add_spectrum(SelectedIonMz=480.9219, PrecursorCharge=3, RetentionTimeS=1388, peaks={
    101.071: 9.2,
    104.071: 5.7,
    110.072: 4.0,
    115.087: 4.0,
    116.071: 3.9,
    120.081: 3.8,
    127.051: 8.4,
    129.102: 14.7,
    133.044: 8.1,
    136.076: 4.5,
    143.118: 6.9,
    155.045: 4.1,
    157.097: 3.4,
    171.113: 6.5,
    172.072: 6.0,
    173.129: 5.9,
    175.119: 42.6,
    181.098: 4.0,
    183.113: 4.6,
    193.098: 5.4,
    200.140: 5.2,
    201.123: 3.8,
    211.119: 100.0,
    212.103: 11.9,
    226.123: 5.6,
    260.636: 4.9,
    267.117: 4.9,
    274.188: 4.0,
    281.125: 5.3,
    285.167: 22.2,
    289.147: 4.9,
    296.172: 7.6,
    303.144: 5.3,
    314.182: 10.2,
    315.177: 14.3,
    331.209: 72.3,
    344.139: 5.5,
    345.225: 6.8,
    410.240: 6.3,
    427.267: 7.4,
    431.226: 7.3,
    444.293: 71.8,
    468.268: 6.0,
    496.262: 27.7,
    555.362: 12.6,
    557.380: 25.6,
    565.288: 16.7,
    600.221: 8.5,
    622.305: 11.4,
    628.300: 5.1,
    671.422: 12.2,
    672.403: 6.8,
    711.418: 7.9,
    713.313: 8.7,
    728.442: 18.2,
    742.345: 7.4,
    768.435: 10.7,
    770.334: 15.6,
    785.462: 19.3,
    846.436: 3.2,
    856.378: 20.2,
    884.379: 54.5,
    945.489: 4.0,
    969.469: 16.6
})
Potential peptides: {"[+57.0215]-ARPNC[+57.0215]GGNLLGVR": "75%"}
Precursor neutral mass: 1439.744 Da
Peak labels:
a(1) 101.071
internal-GV-CO 129.102
immonium C(cam) 133.044
internal-LG-CO 143.118
internal-GV 157.097
internal-LG 171.113
internal-GN 172.072
y(1) 175.119
internal-PN 212.103
y(2) 274.188
b(2) 285.167
y(3)-NH3 314.182
y(3) 331.209
y(4)-NH3 427.267
y(4) 444.293
a(4) 468.268
b(4) 496.262
y(5) 557.380
internal-PNC[+57.0215]GGN 600.221
y(6) 671.422
y(7)-NH3 711.418
b(6) 713.313
y(7) 728.442
a(7) 742.345
y(8)-NH3 768.435
b(7) 770.334
y(8) 785.462
b(8) 884.379
y(9) 945.489

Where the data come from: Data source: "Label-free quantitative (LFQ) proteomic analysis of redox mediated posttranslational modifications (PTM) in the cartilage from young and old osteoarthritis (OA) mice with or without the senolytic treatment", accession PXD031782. The sample was obtained from Mus musculus. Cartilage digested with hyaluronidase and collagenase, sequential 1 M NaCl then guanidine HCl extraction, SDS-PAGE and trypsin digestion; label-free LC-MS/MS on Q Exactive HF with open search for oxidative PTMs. The sample: strain: C57BL/6; material: knee joint cartilage; health: osteoarthritis (anterior cruciate ligament transection). Digestion: trypsin. Recorded on Q Exactive HF.